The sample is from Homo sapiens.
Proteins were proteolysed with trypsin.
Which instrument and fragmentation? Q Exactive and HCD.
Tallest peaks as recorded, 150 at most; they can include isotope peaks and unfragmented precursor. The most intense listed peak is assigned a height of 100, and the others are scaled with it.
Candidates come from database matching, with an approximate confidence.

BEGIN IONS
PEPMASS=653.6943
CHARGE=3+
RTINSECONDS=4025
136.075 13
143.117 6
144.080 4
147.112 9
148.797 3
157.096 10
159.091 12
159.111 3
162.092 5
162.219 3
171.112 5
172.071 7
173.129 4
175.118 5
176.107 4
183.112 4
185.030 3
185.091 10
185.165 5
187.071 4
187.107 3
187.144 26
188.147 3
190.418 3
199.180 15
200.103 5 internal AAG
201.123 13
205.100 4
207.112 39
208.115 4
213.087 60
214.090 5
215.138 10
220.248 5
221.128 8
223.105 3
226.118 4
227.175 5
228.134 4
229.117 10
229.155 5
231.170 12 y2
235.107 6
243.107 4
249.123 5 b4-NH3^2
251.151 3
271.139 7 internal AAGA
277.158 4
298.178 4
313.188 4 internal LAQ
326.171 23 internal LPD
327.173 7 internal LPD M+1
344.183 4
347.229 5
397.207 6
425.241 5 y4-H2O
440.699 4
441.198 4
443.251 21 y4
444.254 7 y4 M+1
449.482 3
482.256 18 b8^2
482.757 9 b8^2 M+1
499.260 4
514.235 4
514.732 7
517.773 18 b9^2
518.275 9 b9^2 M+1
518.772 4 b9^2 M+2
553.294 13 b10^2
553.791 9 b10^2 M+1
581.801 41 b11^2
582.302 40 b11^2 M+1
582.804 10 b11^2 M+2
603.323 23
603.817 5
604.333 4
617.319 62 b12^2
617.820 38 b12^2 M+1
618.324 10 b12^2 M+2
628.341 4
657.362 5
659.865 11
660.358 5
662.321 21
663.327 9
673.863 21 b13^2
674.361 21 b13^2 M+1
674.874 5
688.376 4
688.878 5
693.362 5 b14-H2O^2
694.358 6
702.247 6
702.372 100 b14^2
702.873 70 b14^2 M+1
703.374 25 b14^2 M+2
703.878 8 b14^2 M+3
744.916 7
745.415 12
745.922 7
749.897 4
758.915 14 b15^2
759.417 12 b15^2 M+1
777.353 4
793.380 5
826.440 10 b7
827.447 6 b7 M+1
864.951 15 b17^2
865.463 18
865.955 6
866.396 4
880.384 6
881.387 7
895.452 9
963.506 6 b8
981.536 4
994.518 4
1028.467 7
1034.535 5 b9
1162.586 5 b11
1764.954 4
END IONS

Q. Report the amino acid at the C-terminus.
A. The residue is valine (V).

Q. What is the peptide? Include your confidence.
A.
  RDELLAQHAAGALGLPDLV (99%)

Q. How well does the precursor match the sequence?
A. The m/z should be 653.6935 in theory, so the error is +1.3 ppm.

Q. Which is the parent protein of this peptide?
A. Epiplakin (EPPK1, P58107), residues 2673 to 2691.

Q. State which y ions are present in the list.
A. y2 and y4.

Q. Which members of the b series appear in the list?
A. b7, b8, b9, b10, b11, b12, b13, b14, b15 and b17.